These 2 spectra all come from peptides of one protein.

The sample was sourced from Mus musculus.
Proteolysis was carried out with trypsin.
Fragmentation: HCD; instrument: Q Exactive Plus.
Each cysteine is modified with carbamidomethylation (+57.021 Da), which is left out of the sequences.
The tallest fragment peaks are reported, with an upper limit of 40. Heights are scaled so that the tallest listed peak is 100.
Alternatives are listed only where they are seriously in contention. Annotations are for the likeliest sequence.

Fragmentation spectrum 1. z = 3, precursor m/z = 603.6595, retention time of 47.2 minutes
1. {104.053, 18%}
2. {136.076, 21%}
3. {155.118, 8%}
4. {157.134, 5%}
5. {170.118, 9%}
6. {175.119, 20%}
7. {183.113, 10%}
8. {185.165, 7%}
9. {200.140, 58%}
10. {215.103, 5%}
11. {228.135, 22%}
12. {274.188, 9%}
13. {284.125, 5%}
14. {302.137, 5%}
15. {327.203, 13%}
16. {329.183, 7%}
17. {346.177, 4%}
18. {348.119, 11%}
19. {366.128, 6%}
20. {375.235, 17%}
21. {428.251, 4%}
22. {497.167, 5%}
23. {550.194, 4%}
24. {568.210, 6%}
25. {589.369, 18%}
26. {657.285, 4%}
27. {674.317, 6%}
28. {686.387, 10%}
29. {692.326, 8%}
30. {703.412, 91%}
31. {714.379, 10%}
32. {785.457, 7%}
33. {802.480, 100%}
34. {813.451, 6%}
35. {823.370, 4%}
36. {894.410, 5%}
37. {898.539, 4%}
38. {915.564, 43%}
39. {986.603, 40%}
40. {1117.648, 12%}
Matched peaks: 175.12 y1+ +R; 274.19 y2+ +V; 375.24 y3+ +T; 589.37 y4+ +K[hydroxyisobutyryl]; 703.41 y5+ +N; 802.48 y6+ +V; 915.56 y7+ +I; 986.60 y8+ +A; 1117.65 y9+ +M; 228.14 b2+ +NL; 327.20 b3+ +V; 692.33 b6+ +DSY; 823.37 b7+ +M; 894.41 b8+ +A; 686.39 y5-NH3+; 785.46 y6-NH3+; 898.54 y7-NH3+; 674.32 b6-H2O+; 200.14 a2+; 215.10 internal VD; 284.13 internal VDS-H2O; 302.14 internal VDS; 329.18 internal NK[hydroxyisobutyryl]; 348.12 internal DSY-H2O; 366.13 internal DSY; 428.25 internal VNK[hydroxyisobutyryl]; 104.05 M immonium; 136.08 Y immonium
Likeliest peptide: NLVDSYMAIVNK[hydroxyisobutyryl]TVR (prob. 0.90)

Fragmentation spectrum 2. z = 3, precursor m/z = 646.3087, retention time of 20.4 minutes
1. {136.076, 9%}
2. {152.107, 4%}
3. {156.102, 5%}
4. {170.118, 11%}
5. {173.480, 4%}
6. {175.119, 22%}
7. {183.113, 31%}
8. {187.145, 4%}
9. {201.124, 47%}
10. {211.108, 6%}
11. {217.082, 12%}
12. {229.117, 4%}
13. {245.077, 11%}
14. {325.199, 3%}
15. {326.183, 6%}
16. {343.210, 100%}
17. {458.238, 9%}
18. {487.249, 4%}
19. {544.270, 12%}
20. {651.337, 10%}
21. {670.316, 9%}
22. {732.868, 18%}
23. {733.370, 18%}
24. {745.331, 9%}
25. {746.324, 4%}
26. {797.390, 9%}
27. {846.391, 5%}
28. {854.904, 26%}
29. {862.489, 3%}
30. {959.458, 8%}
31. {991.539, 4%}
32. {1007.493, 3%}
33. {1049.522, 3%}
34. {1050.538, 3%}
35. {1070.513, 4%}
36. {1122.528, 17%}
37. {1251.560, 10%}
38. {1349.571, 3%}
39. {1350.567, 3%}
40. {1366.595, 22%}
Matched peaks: 175.12 y1+ +R; 343.21 y3+ +PA; 458.24 y4+ +D; 670.32 y6+ +PD; 487.25 y8++ +FR; 544.27 y9++ +N; 651.34 y10++ +K[hydroxyisobutyryl]; 732.87 y11++ +Y; 797.39 y12++ +E; 854.90 y13++ +D; 229.12 b2+ +EV; 846.39 b13++; 325.20 y3-H2O+; 326.18 y3-NH3+; 1070.51 y9-NH3+; 211.11 b2-H2O+; 201.12 a2+; 217.08 internal DE-CO; 245.08 internal DE; 136.08 Y immonium; 733.37 y11++ iso1
Likeliest peptide: EVDEYK[hydroxyisobutyryl]NFRPDDPAR (prob. 0.90)

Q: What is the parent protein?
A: Dynamin-1 (Dnm1, P39053).

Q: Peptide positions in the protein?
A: EVDEYKNFRPDDPAR (310-324), NLVDSYMAIVNKTVR (664-678).

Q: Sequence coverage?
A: Of the 867 residues in the protein, the peptides cover 30, or 3%.